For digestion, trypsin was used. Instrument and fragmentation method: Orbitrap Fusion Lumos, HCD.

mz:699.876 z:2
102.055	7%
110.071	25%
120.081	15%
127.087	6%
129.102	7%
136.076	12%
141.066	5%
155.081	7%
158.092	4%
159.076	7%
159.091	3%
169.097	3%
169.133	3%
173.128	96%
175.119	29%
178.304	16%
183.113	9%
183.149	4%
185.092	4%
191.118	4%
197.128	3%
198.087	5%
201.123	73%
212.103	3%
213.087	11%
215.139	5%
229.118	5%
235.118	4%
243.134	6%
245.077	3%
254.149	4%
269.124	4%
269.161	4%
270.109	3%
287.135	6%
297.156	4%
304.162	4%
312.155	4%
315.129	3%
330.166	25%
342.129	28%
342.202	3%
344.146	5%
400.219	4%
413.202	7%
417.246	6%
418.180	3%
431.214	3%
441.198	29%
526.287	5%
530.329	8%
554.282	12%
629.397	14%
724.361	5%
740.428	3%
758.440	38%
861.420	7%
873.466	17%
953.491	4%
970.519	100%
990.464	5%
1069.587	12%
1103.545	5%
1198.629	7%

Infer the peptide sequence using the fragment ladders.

At charge 2+, a precursor m/z of 699.876 gives a neutral mass of 1397.737 Da.

We read the y series from the C-terminus, starting from water plus a proton (19.018):
y1 175.119: +156.101 = R
y2 304.162: +129.043 = E
y3 417.246: +113.084 = L/I
y4 530.329: +113.083 = L/I
y5 629.397: +99.068 = V
y6 758.440: +129.043 = E
y7 873.466: +115.026 = D
y8 970.519: +97.053 = P
y9 1069.587: +99.068 = V
y10 1198.629: +129.042 = E
Last y ion to MH+: 200.12 = a mass that would fit L/I + S, or T + V

b-ion series, N-terminus onward, starting at 1.007 (a proton):
b2 201.123: +200.116 = a mass that would fit L/I + S, or T + V
b3 330.166: +129.043 = E
b5 526.287: +196.121 = a mass that would fit P + V

That gives <gap 200.116>EVPDEVLLER; these steps do not settle the rest. L stands for leucine or isoleucine, which have the same mass.

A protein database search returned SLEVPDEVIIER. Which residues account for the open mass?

200.116 Da is SL, whose residues add up to 200.116.
The whole peptide comes to 1397.740 Da, against 1397.737 measured.

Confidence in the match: almost certain, 99%
Fragment assignments:
175.119: y1
304.162: y2
417.246: y3
530.329: y4
629.397: y5
758.440: y6
873.466: y7
970.519: y8
1069.587: y9
1198.629: y10
201.123: b2
330.166: b3
526.287: b5
158.092: y1-NH3
287.135: y2-NH3
400.219: y3-NH3
740.428: y6-H2O
953.491: y8-NH3
183.113: b2-H2O
312.155: b3-H2O
173.128: a2
169.133: int. VP-CO
185.092: int. PD-CO
197.128: int. VP
213.087: int. PD
215.139: int. LE-CO
229.118: int. EV
243.134: int. LE
245.077: int. DE
342.129: int. PDE
342.202: int. LEV
344.146: int. DEV
441.198: int. EVPD
554.282: int. PDEVI
102.055: Imm-E